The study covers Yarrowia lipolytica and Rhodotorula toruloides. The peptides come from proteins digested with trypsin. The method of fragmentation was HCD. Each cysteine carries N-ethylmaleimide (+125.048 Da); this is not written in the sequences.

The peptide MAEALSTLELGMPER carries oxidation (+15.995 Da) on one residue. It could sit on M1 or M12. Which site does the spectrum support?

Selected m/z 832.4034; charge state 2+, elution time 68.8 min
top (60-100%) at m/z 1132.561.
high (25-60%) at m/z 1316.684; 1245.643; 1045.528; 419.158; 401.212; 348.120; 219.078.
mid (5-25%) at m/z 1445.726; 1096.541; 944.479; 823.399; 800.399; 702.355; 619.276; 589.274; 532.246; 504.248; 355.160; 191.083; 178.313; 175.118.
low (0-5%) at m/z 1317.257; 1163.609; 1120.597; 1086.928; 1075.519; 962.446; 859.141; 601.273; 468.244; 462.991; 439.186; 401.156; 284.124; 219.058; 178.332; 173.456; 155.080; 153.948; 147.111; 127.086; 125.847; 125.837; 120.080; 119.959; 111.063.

The answer is M1, corresponding to M(+15.99)AEALSTLELGMPER. The observation of b11 at 1132.561, y11 at 1245.643 and y12 at 1316.684 is consistent with M1 and inconsistent with M12.

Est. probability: 99%
Ions assigned: 175.118 -> y1, 401.212 -> y3, 589.274 -> y5, 702.355 -> y6, 944.479 -> y8, 1045.528 -> y9, 1245.643 -> y11, 1316.684 -> y12, 1445.726 -> y13, 219.078 -> b2, 348.120 -> b3, 419.158 -> b4, 532.246 -> b5, 619.276 -> b6, 962.446 -> b9, 1075.519 -> b10, 1132.561 -> b11, 155.080 -> b2-CH4SO, 284.124 -> b3-CH4SO, 355.160 -> b4-CH4SO, 468.244 -> b5-CH4SO, 191.083 -> a2, 504.248 -> a5, 800.399 -> prec-CH4SO^2, 823.399 -> prec-H2O^2